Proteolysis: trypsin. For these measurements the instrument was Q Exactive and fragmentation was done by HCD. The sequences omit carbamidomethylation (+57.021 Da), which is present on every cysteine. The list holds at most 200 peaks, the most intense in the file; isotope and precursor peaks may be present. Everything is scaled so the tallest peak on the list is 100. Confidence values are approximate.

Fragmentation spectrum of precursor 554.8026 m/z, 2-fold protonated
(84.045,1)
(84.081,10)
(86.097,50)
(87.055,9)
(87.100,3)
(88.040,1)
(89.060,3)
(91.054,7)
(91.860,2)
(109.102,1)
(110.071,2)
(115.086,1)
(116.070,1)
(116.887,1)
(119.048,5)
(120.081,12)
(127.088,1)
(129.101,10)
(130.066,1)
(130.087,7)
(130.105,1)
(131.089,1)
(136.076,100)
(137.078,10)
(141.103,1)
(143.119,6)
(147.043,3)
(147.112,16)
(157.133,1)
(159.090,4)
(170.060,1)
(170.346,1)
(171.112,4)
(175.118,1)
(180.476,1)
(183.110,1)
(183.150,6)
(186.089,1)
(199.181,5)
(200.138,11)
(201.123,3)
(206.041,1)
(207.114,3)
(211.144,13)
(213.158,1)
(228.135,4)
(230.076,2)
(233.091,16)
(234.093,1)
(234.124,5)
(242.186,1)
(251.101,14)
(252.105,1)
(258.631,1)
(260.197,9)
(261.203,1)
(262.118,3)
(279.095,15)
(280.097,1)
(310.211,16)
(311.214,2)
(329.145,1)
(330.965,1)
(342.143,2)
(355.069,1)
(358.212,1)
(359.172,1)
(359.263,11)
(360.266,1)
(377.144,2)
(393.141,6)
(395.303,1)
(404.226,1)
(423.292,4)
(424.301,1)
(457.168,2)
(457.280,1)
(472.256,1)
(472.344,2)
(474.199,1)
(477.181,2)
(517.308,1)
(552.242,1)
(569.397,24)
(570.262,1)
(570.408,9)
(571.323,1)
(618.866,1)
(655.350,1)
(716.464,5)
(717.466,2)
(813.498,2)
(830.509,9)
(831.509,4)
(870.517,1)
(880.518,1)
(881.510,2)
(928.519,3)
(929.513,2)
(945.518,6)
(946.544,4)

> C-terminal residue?
Lysine (K)

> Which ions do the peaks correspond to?
147.112: y1, 260.197: y2, 359.263: y3, 472.344: y4, 569.397: y5, 716.464: y6, 830.509: y7, 945.518: y8, 279.095: b2, 393.141: b3, 129.101: y1-H2O, 130.087: y1-NH3, 242.186: y2-H2O, 928.519: y8-NH3, 251.101: a2, 183.150: internal-PI-CO, 211.144: internal-PI, 213.158: internal-IV, 230.076: internal-DN, 234.124: internal-NF-CO, 262.118: internal-NF, 310.211: internal-PIV, 358.212: internal-FPI, 359.172: internal-NFP, 377.144: internal-DNF, 423.292: internal-PIVL, 457.280: internal-FPIV, 472.256: internal-NFPI, 474.199: internal-DNFP, 84.081: Imm-K-NH3, 86.097: Imm-L/I, 87.055: Imm-N, 88.040: Imm-D, 120.081: Imm-F, 136.076: Imm-Y, 87.100: Imm-L/I isotope, 130.105: y1-H2O isotope, 131.089: y1-NH3 isotope, 137.078: Imm-Y isotope, 252.105: a2 isotope, 261.203: y2 isotope, 280.097: b2 isotope, 311.214: internal-PIV isotope, 360.266: y3 isotope, 717.466: y6 isotope, 831.509: y7 isotope

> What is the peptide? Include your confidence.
{"YDNFPIVLK": 0.99}

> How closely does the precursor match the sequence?
Calculated m/z: 554.8055; error: -5.2 ppm.